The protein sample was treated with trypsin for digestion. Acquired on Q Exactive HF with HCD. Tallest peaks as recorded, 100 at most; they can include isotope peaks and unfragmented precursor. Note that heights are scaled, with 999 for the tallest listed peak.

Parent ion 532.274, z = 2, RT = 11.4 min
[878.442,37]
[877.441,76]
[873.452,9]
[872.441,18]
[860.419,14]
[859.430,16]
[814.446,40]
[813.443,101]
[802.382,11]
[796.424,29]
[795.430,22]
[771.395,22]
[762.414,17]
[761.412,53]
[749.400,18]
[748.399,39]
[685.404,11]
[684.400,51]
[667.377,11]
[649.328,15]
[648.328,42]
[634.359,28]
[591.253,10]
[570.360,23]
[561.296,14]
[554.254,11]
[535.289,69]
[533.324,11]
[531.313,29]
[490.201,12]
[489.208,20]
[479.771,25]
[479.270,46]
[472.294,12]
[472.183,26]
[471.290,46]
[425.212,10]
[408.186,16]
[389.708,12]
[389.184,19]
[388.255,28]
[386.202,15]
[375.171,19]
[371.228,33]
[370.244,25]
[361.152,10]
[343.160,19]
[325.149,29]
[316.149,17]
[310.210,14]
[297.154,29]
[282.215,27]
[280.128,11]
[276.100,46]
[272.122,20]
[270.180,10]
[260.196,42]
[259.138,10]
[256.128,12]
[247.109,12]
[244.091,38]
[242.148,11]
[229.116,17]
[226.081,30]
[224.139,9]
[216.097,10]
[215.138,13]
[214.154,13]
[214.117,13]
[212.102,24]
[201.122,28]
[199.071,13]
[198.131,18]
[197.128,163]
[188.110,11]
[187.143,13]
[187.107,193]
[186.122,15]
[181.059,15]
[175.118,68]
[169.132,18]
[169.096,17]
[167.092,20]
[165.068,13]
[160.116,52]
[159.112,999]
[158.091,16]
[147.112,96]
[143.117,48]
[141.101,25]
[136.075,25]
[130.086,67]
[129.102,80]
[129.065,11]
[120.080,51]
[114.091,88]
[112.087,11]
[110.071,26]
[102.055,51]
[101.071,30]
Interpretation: SVENVM(ox)QLK
Reliability: uncertain, 50%
Other possibilities: SVENVM(ox)QIK (uncertain, 50%)
The I/L forms fit the peaks equally well.
Precursor neutral mass: 1062.533 Da
Peak labels (first sequence): imm Q = 101.071 | imm E = 102.055 | y1-H2O = 129.102 | y1-NH3 = 130.086 | y1 = 147.112 | a2 = 159.112 | a2 M+1 = 160.116 | b2-H2O = 169.096 | int NV-CO = 186.122 | b2 = 187.107 | b2 M+1 = 188.110 | int VE-CO = 201.122 | int NV = 214.117 | int QL-CO = 214.154 | int EN-CO = 216.097 | int EN-H2O = 226.081 | int VE = 229.116 | int QL = 242.148 | int EN = 244.091 | int VM(ox) = 247.109 | y2 = 260.196 | int M(ox)Q = 276.100 | b3 = 316.149 | int VEN-H2O = 325.149 | int VEN = 343.160 | int NVM(ox) = 361.152 | y3-H2O = 370.244 | y3-NH3 = 371.228 | int VM(ox)Q = 375.171 | y3 = 388.255 | int M(ox)QL = 389.184 | y4-CH4SO = 471.290 | y4-CH4SO M+1 = 472.294 | int NVM(ox)Q = 489.208 | y4 = 535.289 | y5-CH4SO = 570.360 | y5 = 634.359 | y6-CH4SO = 684.400 | y6-CH4SO M+1 = 685.404 | y6 = 748.399 | y6 M+1 = 749.400 | y7-CH4SO = 813.443 | y7-CH4SO M+1 = 814.446 | y7-H2O = 859.430 | y7-NH3 = 860.419 | y7 = 877.441 | y7 M+1 = 878.442